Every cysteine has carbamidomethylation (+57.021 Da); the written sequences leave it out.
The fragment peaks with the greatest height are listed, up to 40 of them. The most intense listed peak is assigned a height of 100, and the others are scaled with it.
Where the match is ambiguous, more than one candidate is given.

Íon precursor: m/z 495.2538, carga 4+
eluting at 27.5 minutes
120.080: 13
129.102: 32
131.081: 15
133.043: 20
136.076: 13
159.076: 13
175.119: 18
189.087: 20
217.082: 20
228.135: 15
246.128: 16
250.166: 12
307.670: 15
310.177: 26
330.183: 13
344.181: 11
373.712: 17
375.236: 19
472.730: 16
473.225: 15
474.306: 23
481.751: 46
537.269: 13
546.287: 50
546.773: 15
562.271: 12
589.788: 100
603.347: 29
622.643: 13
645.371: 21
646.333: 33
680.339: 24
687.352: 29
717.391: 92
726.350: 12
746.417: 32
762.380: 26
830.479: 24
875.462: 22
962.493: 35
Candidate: LKDGLCLSESETVNKER
Probability: 99%
Molecular formula: C81H140N24O31S | Bond coverage: 8 of 16 | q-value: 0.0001 | Source protein: Ankyrin repeat and LEM domain-containing protein 2 (ANKLE2, Q86XL3) | Precursor neutral mass: 1976.986 Da
Assignments: 175.119 = y1; 645.371 = y5; 746.417 = y6; 373.712 = y6 2+; 875.462 = y7; 962.493 = y8; 481.751 = y8 2+; 589.788 = y10 2+; 646.333 = y11 2+; 726.350 = y12 2+; 687.352 = b6; 344.181 = b6 2+; 537.269 = y9-H2O 2+; 133.043 = immonium C(cam)
Probably co-isolated: SAINEVVTR/2 at m/z 494.77, with 159.076 = b2; 375.236 = y3; 474.306 = y4; 603.347 = y5; 717.391 = y6; 830.479 = y7

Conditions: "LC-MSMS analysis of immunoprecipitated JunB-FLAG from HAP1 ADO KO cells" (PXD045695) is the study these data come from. The sample was prepared from Homo sapiens. The sample: strain: HAP1; material: cells; genotype: ADO knockout, transfected with JUNB-FLAG plasmid; health: chronic myelogenous leukemia derived cell line; treatment: non-targeting control siRNA; dose: 25 nM siRNA; medium: IMDM; extract: JUNB-FLAG immunoprecipitation (Flag-Trap), Arg-C digest. Recorded with HCD fragmentation (instrument: Orbitrap Eclipse).